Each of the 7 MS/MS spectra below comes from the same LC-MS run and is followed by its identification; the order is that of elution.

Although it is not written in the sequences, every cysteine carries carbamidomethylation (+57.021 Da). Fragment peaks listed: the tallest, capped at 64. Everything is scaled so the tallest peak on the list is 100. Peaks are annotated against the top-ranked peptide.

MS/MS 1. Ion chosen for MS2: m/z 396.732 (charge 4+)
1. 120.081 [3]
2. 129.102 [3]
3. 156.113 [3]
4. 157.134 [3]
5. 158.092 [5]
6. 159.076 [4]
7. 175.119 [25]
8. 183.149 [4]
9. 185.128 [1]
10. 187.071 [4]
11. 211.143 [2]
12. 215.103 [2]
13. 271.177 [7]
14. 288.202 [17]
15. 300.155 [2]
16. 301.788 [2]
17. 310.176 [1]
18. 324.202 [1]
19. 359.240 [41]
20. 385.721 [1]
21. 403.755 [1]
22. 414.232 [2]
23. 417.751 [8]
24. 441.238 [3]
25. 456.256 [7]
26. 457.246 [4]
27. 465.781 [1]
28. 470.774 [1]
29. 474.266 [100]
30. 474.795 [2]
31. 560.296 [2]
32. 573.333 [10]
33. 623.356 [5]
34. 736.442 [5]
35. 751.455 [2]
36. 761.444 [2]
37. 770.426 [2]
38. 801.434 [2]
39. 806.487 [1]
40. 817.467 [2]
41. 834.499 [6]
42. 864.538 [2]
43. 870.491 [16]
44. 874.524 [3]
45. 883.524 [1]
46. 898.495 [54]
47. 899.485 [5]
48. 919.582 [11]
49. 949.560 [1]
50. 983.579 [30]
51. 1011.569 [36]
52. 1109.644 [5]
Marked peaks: 175.119 [y1+ +R] | 288.202 [y2+ +L] | 359.240 [y3+ +A] | 474.266 [y4+ +D] | 573.333 [y5+ +V] | 560.296 [b4+] | 770.426 [b6+ +PI] | 385.721 [b6++] | 414.232 [b7++ +G] | 898.495 [b8+ +A] | 1011.569 [b9+ +L] | 158.092 [y1-NH3+] | 271.177 [y2-NH3+] | 456.256 [y4-H2O+] | 441.238 [b8-NH3++] | 870.491 [a8+] | 983.579 [a9+] | 157.134 [internal-AL-CO] | 159.076 [internal-DA-CO] | 183.149 [internal-PI-CO] | 185.128 [internal-AL] | 187.071 [internal-DA] | 211.143 [internal-PI] | 215.103 [internal-VD] | 300.155 [internal-DAL]
Candidates:
  M[+15.9949]KQRPIGALVDALR [very high, 98%]
Calculated mass: 1582.8977 Da
Backbone bonds with an ion: 9 of 13

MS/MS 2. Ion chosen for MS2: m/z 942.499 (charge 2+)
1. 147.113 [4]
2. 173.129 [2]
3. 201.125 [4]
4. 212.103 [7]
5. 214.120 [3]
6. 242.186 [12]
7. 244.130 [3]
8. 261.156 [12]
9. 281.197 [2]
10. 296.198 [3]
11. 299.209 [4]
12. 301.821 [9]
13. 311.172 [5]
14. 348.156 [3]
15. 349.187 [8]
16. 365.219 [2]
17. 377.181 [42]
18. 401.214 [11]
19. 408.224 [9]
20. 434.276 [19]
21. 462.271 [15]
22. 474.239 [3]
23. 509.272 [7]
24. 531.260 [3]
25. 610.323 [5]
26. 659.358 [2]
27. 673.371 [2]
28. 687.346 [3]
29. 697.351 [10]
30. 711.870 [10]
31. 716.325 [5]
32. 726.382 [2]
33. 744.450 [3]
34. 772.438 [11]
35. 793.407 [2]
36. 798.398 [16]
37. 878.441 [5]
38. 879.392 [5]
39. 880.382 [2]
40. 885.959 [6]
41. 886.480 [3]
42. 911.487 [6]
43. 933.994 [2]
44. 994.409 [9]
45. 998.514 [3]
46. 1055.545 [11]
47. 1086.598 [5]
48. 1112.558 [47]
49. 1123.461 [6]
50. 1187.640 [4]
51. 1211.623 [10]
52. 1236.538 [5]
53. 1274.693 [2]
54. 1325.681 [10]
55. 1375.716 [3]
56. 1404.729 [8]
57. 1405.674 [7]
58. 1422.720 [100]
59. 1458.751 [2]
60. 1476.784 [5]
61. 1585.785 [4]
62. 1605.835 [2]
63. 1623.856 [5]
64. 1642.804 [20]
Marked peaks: 147.113 [y1+ +K] | 261.156 [y2+ +N] | 408.224 [y3+ +F] | 509.272 [y4+ +T] | 610.323 [y5+ +T] | 697.351 [y6+ +S] | 798.398 [y7+ +T] | 911.487 [y8+ +I] | 998.514 [y9+ +S] | 1055.545 [y10+ +G] | 1112.558 [y11+ +G] | 1211.623 [y12+ +V] | 1325.681 [y13+ +N] | 1422.720 [y14+ +P] | 711.870 [y14++] | 1585.785 [y15+ +Y] | 793.407 [y15++] | 1642.804 [y16+ +G] | 885.959 [y17++ +K] | 242.186 [b2+ +LK] | 299.209 [b3+ +G] | 462.271 [b4+ +Y] | 673.371 [b6+ +PN] | 772.438 [b7+ +V] | 886.480 [b9+ +GG] | 1086.598 [b11+ +SI] | 1187.640 [b12+ +T] | 1274.693 [b13+ +S] | 1375.716 [b14+ +T] | 1476.784 [b15+ +T] | 1623.856 [b16+ +F] | 244.130 [y2-NH3+] | 1404.729 [y14-H2O+] | 1405.674 [y14-NH3+] | 281.197 [b3-H2O+] | 1458.751 [b15-H2O+] | 1605.835 [b16-H2O+] | 434.276 [a4+] | 933.994 [precursor-NH3++] | 173.129 [internal-SI-CO] | 201.125 [internal-SI] | 212.103 [internal-PN] | 214.120 [internal-NV] | 311.172 [internal-PNV] | 349.187 [internal-KGY] | 474.239 [internal-YPNV]
Candidates:
  LKGYPNVGGSITSTTFNK [very high, 99%]
Calculated mass: 1882.9789 Da
Backbone bonds with an ion: 17 of 17

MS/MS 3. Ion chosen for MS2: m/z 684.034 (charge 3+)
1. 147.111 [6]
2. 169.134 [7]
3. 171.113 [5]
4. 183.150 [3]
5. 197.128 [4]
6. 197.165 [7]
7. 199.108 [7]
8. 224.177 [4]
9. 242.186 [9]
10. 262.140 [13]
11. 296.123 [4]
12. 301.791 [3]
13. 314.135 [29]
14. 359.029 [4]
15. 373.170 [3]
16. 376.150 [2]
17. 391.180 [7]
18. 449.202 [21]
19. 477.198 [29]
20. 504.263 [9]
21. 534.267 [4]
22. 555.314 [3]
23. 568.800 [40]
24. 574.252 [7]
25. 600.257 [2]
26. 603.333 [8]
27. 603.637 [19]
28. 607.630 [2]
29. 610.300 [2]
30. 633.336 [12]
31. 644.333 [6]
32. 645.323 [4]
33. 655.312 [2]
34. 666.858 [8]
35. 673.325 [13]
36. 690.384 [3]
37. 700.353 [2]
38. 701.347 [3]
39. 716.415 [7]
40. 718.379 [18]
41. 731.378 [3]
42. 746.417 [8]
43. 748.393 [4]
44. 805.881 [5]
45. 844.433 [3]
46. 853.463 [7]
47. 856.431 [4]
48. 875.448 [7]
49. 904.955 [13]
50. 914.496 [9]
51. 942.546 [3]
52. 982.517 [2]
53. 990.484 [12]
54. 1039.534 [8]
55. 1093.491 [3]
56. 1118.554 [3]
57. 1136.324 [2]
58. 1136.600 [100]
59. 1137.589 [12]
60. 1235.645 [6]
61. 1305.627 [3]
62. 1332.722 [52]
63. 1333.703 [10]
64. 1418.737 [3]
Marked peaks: 147.111 [y1+ +K] | 262.140 [y2+ +D] | 391.180 [y3+ +E] | 504.263 [y4+ +I] | 603.333 [y5+ +V] | 716.415 [y6+ +L] | 853.463 [y7+ +H] | 982.517 [y8+ +E] | 1039.534 [y9+ +G] | 1136.600 [y10+ +P] | 568.800 [y10++] | 1235.645 [y11+ +V] | 1332.722 [y12+ +P] | 666.858 [y12++] | 748.393 [y13++ +Y] | 856.431 [y15++ +TD] | 904.955 [y16++ +P] | 603.637 [y16+++] | 242.186 [b2+ +KI] | 555.314 [b5+ +PTD] | 718.379 [b6+ +Y] | 914.496 [b8+ +PV] | 373.170 [y3-H2O+] | 224.177 [b2-H2O+] | 700.353 [b6-H2O+] | 701.347 [b6-NH3+] | 690.384 [a6+] | 169.134 [internal-PV-CO] | 171.113 [internal-PT-CO] | 197.128 [internal-PV] | 199.108 [internal-PT] | 296.123 [internal-PTD-H2O] | 314.135 [internal-PTD] | 376.150 [internal-DYP] | 477.198 [internal-PTDY] | 534.267 [internal-PGEHL] | 574.252 [internal-PTDYP] | 633.336 [internal-PGEHLV]
Candidates:
  KIPTDYPVPGEHLVIEDK [very high, 99%]
Calculated mass: 2049.0783 Da
Backbone bonds with an ion: 15 of 17

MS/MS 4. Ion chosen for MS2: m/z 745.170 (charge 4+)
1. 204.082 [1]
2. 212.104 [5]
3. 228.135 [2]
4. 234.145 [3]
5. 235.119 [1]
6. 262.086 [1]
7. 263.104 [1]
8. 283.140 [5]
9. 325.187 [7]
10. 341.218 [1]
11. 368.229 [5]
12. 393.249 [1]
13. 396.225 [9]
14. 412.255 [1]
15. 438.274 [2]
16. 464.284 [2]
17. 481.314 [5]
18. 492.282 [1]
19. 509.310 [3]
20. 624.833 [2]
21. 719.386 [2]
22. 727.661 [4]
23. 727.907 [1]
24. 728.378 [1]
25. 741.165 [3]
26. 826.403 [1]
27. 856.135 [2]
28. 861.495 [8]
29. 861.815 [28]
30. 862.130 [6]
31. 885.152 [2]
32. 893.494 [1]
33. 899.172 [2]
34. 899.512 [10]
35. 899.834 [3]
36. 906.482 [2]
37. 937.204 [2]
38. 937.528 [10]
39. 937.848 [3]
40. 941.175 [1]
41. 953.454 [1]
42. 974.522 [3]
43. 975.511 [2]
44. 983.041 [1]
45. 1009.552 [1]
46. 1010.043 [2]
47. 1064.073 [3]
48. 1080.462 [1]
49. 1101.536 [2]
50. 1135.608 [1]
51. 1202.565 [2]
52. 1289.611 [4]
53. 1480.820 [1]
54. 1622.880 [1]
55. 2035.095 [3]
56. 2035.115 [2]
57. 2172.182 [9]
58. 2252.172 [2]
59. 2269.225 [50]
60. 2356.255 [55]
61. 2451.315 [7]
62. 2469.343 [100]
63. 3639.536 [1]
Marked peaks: 1622.880 [y14+] | 2035.115 [y19+] | 2172.182 [y20+ +H] | 2269.225 [y21+ +P] | 2356.255 [y22+ +S] | 2469.343 [y23+ +L] | 861.495 [y24+++ +I] | 899.172 [y25+++ +L] | 937.204 [y26+++ +N] | 283.140 [b3+ +APN] | 396.225 [b4+ +L] | 509.310 [b5+ +I] | 1009.552 [y19-NH3++] | 2252.172 [y21-NH3+] | 2451.315 [y23-H2O+] | 492.282 [b5-NH3+] | 974.522 [b20-H2O++] | 368.229 [a4+] | 481.314 [a5+] | 212.104 [internal-PN] | 228.135 [internal-NL] | 235.119 [internal-PH] | 325.187 [internal-PNL] | 341.218 [internal-NLI] | 438.274 [internal-PNLI]
Candidates:
  APNLILSPHAAGGRPQGAEQLIVENLRR [high, 90%]
Calculated mass: 2976.6370 Da
Backbone bonds with an ion: 9 of 27

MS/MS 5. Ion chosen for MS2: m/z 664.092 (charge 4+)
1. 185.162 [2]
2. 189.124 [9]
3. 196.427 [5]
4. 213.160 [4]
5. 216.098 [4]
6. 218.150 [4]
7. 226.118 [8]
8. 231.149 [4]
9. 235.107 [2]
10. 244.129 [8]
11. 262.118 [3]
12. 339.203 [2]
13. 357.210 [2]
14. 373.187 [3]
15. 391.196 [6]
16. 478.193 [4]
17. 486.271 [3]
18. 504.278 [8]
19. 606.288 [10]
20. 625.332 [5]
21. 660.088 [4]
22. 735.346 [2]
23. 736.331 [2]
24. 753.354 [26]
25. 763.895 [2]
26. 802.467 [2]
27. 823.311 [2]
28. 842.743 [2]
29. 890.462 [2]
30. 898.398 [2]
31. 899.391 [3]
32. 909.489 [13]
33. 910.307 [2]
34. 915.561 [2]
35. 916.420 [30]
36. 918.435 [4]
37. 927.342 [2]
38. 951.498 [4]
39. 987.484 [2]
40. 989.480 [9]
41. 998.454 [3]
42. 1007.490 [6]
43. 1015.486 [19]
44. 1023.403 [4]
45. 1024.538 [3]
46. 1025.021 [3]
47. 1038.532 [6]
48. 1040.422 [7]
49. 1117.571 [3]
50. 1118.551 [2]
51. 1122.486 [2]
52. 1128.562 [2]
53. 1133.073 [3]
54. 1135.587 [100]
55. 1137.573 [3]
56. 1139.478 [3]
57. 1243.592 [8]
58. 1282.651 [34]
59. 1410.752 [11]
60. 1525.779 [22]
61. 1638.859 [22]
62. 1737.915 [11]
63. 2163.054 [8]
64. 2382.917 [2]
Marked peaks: 218.150 [y2+ +AK] | 625.332 [y5+ +PFY] | 909.489 [y8+ +GAR] | 1038.532 [y9+ +E] | 1135.587 [y10+ +P] | 1282.651 [y11+ +F] | 1410.752 [y12+ +K] | 1525.779 [y13+ +D] | 1638.859 [y14+ +L] | 1737.915 [y15+ +V] | 1024.538 [y17++ +FY] | 2163.054 [y18+ +D] | 606.288 [b5+] | 753.354 [b6+ +F] | 916.420 [b7+ +Y] | 1015.486 [b8+ +V] | 1128.562 [b9+ +L] | 1243.592 [b10+ +D] | 1117.571 [y10-H2O+] | 1118.551 [y10-NH3+] | 373.187 [b3-NH3+] | 735.346 [b6-H2O+] | 736.331 [b6-NH3+] | 898.398 [b7-H2O+] | 899.391 [b7-NH3+] | 998.454 [b8-NH3+] | 987.484 [a8+] | 213.160 [internal-VL] | 216.098 [internal-NT] | 235.107 [internal-YA] | 244.129 [internal-DK] | 262.118 [internal-FN] | 357.210 [internal-LDK] | 391.196 [internal-DKF] | 478.193 [internal-FNTD] | 504.278 [internal-LDKF]
Candidates:
  KFNTDFYVLDKFPEGARPFYAK [very high, 99%]
Calculated mass: 2652.3377 Da
Backbone bonds with an ion: 13 of 21

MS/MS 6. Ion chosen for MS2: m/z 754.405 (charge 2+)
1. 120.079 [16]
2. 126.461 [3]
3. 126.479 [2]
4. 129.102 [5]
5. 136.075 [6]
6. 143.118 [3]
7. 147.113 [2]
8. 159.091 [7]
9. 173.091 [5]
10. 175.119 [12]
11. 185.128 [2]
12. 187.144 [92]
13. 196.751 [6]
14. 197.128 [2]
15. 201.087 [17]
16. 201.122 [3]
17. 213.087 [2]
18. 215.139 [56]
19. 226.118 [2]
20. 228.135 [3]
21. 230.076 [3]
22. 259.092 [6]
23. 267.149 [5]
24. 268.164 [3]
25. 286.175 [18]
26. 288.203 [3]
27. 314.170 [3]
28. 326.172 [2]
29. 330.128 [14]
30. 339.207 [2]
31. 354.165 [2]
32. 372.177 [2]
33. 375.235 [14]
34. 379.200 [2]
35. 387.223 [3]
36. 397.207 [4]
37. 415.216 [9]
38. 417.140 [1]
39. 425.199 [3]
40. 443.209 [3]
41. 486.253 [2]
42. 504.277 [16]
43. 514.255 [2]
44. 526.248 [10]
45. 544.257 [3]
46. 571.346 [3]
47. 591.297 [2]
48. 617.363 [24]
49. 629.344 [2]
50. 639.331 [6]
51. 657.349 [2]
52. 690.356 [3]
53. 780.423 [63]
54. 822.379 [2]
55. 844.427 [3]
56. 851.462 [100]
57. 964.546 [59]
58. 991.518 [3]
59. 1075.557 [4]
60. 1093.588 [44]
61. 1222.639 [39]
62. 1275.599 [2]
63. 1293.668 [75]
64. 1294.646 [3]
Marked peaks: 175.119 [y1+ +R] | 288.203 [y2+ +L] | 375.235 [y3+ +S] | 504.277 [y4+ +E] | 617.363 [y5+ +L] | 780.423 [y6+ +Y] | 851.462 [y7+ +A] | 964.546 [y8+ +L] | 1093.588 [y9+ +E] | 1222.639 [y10+ +E] | 1293.668 [y11+ +A] | 215.139 [b2+ +TL] | 286.175 [b3+ +A] | 415.216 [b4+ +E] | 544.257 [b5+ +E] | 657.349 [b6+ +L] | 197.128 [b2-H2O+] | 268.164 [b3-H2O+] | 397.207 [b4-H2O+] | 526.248 [b5-H2O+] | 639.331 [b6-H2O+] | 187.144 [a2+] | 387.223 [a4+] | 173.091 [internal-AE-CO] | 185.128 [internal-LA] | 201.087 [internal-AE] | 201.122 [internal-SL] | 259.092 [internal-EE] | 314.170 [internal-LAE] | 330.128 [internal-AEE] | 354.165 [internal-EEL-H2O] | 372.177 [internal-EEL] | 136.075 [Imm-Y]
Candidates:
  TLAEELAYLESLR [very high, 99%]
Calculated mass: 1506.7930 Da
Backbone bonds with an ion: 11 of 12

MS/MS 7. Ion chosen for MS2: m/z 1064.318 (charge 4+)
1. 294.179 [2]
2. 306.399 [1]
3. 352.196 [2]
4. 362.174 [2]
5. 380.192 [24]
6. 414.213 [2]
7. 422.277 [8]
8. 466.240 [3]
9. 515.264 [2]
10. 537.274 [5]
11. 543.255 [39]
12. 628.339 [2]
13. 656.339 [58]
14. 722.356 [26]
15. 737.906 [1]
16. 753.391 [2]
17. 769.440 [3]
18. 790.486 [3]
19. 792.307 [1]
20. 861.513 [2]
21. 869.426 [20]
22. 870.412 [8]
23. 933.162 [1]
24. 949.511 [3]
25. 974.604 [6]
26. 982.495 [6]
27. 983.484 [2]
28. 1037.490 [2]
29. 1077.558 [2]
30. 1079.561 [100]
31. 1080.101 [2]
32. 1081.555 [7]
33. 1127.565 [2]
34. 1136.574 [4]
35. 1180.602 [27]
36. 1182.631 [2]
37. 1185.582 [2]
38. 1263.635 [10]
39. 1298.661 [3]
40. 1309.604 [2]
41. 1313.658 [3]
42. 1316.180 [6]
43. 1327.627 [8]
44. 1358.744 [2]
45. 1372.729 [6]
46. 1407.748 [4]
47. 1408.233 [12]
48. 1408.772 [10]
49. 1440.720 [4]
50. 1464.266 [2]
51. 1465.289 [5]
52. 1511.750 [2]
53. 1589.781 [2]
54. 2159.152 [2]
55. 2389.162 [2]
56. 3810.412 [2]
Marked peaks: 466.240 [y3+ +YQR] | 537.274 [y4+ +A] | 722.356 [y6+ +GQ] | 869.426 [y7+ +F] | 982.495 [y8+ +L] | 1079.561 [y9+ +P] | 1180.602 [y10+ +T] | 1327.627 [y11+ +M[+15.9949]] | 1440.720 [y12+ +I] | 1511.750 [y13+ +A] | 380.192 [b3+ +[+42.0106]-SLH] | 543.255 [b4+ +Y] | 656.339 [b5+ +L] | 753.391 [b6+ +P] | 949.511 [b8+ +PV] | 1407.748 [b26++] | 352.196 [a3+] | 628.339 [a5+] | 294.179 [internal-PPV] | 362.174 [internal-IM[+15.9949]T] | 414.213 [internal-LHY] | 422.277 [internal-PPVK]
Candidates:
  [+42.0106]-SLHYLPPVKPSAIALGTIFNHTTELAIM[+15.9949]TPLFGQAYQR [high, 90%]
Calculated mass: 4253.2347 Da
Backbone bonds with an ion: 15 of 37

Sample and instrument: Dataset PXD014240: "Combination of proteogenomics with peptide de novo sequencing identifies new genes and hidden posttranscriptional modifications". The sample under study is from Sordaria macrospora. Sample conditions: strain: R19027 (wild type); genotype: wild type; genome: PRJNA391581; material: mycelium; time: 7 days; medium: BMM liquid medium; method: trypsin digestion, pH 8. The peptides result from digestion with trypsin.